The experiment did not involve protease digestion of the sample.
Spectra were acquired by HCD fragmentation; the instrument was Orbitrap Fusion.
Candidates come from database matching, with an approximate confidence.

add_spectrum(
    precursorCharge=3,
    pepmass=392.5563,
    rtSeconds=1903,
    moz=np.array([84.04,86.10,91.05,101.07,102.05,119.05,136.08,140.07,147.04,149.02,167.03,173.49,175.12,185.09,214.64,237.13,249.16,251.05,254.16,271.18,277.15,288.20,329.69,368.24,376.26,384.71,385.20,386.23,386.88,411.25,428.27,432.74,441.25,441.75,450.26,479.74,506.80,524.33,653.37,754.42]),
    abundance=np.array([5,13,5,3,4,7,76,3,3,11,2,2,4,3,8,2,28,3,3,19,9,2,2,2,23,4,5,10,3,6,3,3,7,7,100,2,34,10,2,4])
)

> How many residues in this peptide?
A total of 9 residues.

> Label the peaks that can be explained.
288.20	y2 +RI
271.18	y4++ +PR
386.23	y6++ +TE
450.26	y7++ +Q
506.80	y8++ +L
277.15	b2 +YL
524.33	y4-NH3
653.37	y5-NH3
754.42	y6-NH3
441.25	y7-H2O++
441.75	y7-NH3++
249.16	a2
386.88	parent-NH3+++
254.16	internal-PR
84.04	immonium E-H2O
86.10	immonium L/I
101.07	immonium Q
102.05	immonium E
136.08	immonium Y

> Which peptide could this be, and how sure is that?
YLQTEPRRI
Confidence: 0.99

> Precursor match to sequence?
Referenced to the computed m/z of 392.5559, the error is +1.0 ppm.

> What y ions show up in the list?
y2, y4, y6, y7 and y8.